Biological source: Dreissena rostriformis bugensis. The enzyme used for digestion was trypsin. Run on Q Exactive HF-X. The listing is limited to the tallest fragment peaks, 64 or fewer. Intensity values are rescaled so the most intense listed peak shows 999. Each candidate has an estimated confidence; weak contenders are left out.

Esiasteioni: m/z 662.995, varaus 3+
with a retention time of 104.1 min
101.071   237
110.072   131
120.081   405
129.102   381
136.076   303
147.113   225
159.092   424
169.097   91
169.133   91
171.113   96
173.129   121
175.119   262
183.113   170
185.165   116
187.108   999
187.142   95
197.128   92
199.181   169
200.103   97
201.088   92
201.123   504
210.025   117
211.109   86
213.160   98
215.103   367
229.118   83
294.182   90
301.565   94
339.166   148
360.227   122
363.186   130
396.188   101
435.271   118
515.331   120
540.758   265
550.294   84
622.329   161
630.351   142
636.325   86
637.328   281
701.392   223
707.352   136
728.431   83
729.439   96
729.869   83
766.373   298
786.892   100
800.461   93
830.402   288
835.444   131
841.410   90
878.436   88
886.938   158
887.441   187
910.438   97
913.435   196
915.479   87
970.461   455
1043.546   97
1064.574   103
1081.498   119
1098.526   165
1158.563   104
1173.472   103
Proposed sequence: DVLSDWLDAHKGSTVTDK
Probability: 99%
PTMs: none
Molecular formula: C86H135N23O31
Share of listed intensity explained: 35%
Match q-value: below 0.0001
Protein: Cysteine--tRNA ligase, cytoplasmic (DPMN_014890, A0A9D4NCL4)
Residues: 188-205
Neutral mass: 1985.963 Da
Order not fixed by the main ion series: D1-V2, D5-W6, A9-H10, G12-V15, T16-D17
Fragment ions: y(1) at 147.11; y(3) at 363.19; y(7) at 707.35; y(8) at 835.44; y(10) at 1043.55; y(11) at 1158.56; y(12)^2+ at 636.33; y(14)^2+ at 786.89; y(15)^2+ at 830.40; y(16)^2+ at 886.94; b(2) at 215.10; y(1)-H2O at 129.10; y(16)-NH3^2+ at 878.44; a(2) at 187.11; H immonium at 110.07; W immonium at 159.09; y(16)^2+ M+1 at 887.44